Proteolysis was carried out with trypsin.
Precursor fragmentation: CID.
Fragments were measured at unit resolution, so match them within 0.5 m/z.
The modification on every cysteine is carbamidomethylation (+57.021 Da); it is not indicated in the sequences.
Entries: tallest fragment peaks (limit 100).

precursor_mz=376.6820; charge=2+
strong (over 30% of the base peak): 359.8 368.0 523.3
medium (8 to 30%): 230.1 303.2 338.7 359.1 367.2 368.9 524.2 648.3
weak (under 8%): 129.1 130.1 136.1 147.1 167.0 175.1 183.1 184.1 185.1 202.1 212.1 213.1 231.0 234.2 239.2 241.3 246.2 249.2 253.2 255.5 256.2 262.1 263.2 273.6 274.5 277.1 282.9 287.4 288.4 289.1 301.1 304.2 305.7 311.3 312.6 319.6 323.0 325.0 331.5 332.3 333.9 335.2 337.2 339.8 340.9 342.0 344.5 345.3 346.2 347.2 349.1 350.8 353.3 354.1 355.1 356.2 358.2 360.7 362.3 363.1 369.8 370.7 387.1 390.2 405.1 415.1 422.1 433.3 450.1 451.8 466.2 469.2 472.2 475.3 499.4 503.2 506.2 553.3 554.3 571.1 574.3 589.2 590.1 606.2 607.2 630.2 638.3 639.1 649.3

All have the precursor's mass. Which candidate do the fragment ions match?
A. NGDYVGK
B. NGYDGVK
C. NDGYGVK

Answer: C

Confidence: 99%
Peak identities:
y(1)	147.1
y(3)	303.2
y(4)	466.2
y(5)	523.3
y(6)	638.3
b(2)	230.1
b(4)	450.1
b(6)	606.2
b(2)-H2O	212.1
b(6)-NH3	589.2
a(2)	202.1
precursor-H2O²⁺	368.0
y(5) iso1	524.2
b(6)-NH3 iso1	590.1
y(6) iso1	639.1